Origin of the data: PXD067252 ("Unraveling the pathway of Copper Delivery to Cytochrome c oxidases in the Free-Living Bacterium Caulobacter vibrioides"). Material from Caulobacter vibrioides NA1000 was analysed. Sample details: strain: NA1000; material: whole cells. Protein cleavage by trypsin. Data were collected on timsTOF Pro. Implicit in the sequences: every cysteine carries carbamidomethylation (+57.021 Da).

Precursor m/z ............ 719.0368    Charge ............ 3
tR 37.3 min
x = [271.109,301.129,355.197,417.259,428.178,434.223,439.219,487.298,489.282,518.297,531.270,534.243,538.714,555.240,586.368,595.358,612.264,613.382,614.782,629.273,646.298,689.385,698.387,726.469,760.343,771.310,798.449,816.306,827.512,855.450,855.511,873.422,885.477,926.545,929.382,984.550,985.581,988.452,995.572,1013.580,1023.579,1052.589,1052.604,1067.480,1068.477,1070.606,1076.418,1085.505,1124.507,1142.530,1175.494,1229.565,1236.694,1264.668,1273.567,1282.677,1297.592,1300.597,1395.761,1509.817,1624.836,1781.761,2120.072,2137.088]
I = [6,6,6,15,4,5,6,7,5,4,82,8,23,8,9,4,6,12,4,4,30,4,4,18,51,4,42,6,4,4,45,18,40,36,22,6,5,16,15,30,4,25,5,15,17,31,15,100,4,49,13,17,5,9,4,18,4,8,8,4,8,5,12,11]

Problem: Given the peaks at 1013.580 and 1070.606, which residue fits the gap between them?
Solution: The two peaks differ by 57.026; this matches glycine (G), residue mass 57.021.

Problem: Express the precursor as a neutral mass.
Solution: Take the m/z, subtract 1.00728, multiply what remains by 3, and you get 2154.089 Da.

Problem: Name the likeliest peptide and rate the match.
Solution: FLRPVLEASGPDLNDPMQR
Confidence: 99%

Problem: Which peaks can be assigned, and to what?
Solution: 1085.505 y9+, 531.270 y4+, 760.343 y6+, 1142.530 y10+, 855.511 b7+, 926.545 b8+, 1070.606 b10+, 646.298 y5+, 1013.580 b9+, 1052.589 b10-H2O+, 726.469 b6+, 873.422 y7+, 1282.677 b12+, 1229.565 y11+, 1068.477 y9-NH3+, 988.452 y8+, 417.259 b3+, 995.572 b9-H2O+, 613.382 b5+, 1264.668 b12-H2O+, 1395.761 b13+, 1300.597 y12+, 555.240 int PDLND, 1624.836 b15+, 434.223 y3+, 985.581 a9+, 827.512 a7+, 1124.507 y10-H2O+, 689.385 b13-H2O++, 698.387 b13++, 629.273 y5-NH3+, 1509.817 b14+

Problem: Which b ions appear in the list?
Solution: b3, b5, b6, b7, b8, b9, b10, b12, b13, b14 and b15.

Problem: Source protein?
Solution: NfeD-related membrane protease regulator (CCNA_03484, A0A0H3CD70), residues 78 to 96.

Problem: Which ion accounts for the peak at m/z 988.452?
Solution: m/z 988.452 = y8+; the last 8 residues (DLNDPMQR), charge 1+.

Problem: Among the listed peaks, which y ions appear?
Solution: y3, y4, y5, y6, y7, y8, y9, y10, y11 and y12.